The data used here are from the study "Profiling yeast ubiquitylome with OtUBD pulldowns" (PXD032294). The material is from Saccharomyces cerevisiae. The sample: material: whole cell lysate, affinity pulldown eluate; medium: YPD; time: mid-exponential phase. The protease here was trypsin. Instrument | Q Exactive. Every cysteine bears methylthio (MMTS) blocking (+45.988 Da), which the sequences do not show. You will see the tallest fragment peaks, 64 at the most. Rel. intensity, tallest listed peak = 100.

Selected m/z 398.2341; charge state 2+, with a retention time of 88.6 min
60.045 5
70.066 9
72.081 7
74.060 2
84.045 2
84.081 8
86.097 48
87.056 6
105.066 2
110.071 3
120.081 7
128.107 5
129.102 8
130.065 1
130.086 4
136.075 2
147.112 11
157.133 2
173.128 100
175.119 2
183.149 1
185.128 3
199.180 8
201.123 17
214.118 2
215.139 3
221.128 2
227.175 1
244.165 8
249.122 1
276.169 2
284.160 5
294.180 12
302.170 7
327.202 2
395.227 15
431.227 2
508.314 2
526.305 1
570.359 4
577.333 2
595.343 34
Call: SISITFK (very strong)
Formula: C37H62N8O11; Precursor mass error: -0.2 ppm; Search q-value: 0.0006; Protein: Arrestin-related trafficking adapter 6 (ALY1, P36117); Position in protein: 81-87; Protein's organism: Saccharomyces cerevisiae; Precursor neutral mass: 794.454 Da; Order not fixed by the main ion series: S1-I2
Marked peaks: 60.045 = a1; 74.060 = imm T; 84.081 = imm K-NH3; 86.097 = imm L/I; 120.081 = imm F; 129.102 = y1-H2O; 130.086 = y1-NH3; 147.112 = y1; 173.128 = a2; 201.123 = b2; 215.139 = int(IT); 221.128 = int(TF-CO); 249.122 = int(TF); 276.169 = y2-H2O; 284.160 = int(SIT-H2O); 294.180 = y2; 302.170 = int(SIT); 395.227 = y3; 508.314 = y4; 577.333 = y5-H2O; 595.343 = y5